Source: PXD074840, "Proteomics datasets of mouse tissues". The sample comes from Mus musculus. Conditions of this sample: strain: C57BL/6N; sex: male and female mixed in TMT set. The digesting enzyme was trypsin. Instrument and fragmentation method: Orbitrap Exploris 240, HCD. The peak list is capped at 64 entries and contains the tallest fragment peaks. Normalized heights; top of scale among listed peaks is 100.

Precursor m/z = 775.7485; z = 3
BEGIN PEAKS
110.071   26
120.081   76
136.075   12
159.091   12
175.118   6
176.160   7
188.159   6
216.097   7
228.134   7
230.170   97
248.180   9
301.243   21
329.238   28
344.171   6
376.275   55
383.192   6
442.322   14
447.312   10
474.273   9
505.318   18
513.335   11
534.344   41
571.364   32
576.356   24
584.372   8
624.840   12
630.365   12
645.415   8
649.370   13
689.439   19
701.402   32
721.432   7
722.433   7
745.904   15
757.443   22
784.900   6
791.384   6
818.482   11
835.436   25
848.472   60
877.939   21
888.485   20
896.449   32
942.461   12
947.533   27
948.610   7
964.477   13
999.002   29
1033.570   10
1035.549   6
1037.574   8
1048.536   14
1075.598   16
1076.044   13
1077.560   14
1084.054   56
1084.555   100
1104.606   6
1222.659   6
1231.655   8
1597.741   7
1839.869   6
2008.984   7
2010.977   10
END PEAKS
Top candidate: (tmt)-VLEWMFGRIEGEDSAK(tmt)
Chance of being right: 0.99
Alternatives: none close
Modified residues: a TMT 6/10/11-plex tag on the N-terminus and a TMT 6/10/11-plex tag on K16
Chemical formula: C99[13C]8H167N23[15N]2O30S
Theoretical neutral mass: 2324.2240 Da
Mass error: -0.2 ppm
Explained intensity: 51%
Protein: Phosphoenolpyruvate carboxykinase, cytosolic [GTP] (Pck1, Q9Z2V4)
Organism: Mus musculus
Residues the ladder does not order: G7-R8, G11-E12
Annotated peaks: 376.275 y1; 447.312 y2; 534.344 y3; 649.370 y4; 835.436 y6; 964.477 y7; 1077.560 y8; 784.900 y12++; 877.939 y13++; 942.461 y14++; 999.002 y15++; 329.238 b1; 442.322 b2; 571.364 b3; 757.443 b4; 888.485 b5; 1035.549 b6; 624.840 b8++; 745.904 b10++; 896.449 b13++; 1231.655 b8-NH3; 301.243 a1; 120.081 immonium F; 159.091 immonium W; 230.170 intact tag
Another precursor seems to contribute: (tmt)-ITGEAFVQFASQELAEK(tmt), 3+, precursor 776.10. Ions: 505.318 y2; 576.356 y3; 630.365 b4; 689.439 y4; 701.402 b5; 818.482 y5; 848.472 b6; 947.533 b7; 1033.570 y7; 1075.598 b8; 1104.606 y8; 1222.659 b9